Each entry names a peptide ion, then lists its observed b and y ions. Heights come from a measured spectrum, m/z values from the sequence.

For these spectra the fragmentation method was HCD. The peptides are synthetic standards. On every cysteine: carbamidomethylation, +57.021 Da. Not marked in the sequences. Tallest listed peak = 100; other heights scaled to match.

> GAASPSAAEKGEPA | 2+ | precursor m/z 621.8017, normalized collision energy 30
129.0659 14 b2
187.1077 100 y2
200.1030 31 b3
287.1350 38 b4
384.1878 5 b5
478.7378 77 y10^2+
501.2667 7 y5
522.2538 14 y11^2+
613.2940 7 b8
630.3093 9 y6
701.3464 11 y7
772.3835 11 y8
859.4156 16 y9
956.4683 69 y10
1043.5004 5 y11
1056.4956 40 b12

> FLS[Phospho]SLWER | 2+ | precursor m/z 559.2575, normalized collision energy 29
175.1190 27 y1
261.1598 57 b2
304.1616 15 y2
428.1581 16 b3
490.2408 71 y3
603.3250 30 y4
690.3569 63 y5
857.3553 100 y6

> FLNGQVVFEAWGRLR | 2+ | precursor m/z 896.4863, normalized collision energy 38
175.1190 100 y1
261.1598 72 b2
288.2030 16 y2
560.2827 12 b5
687.4049 20 y5
709.3886 19 y12^2+
758.4420 36 y6
766.4100 12 y13^2+
887.4846 40 y7
1034.5530 41 y8
1133.6215 15 y9
1232.6898 17 y10

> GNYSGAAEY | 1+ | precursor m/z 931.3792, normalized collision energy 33
172.0717 91 b2
182.0812 28 y1
311.1237 40 y2
335.1350 100 b3
382.1609 22 y3
422.1670 28 b4
453.1980 7 y4
479.1885 24 b5
510.2195 7 y5
550.2256 100 b6
597.2515 14 y6
621.2627 76 b7
750.3053 33 b8
760.3148 5 y7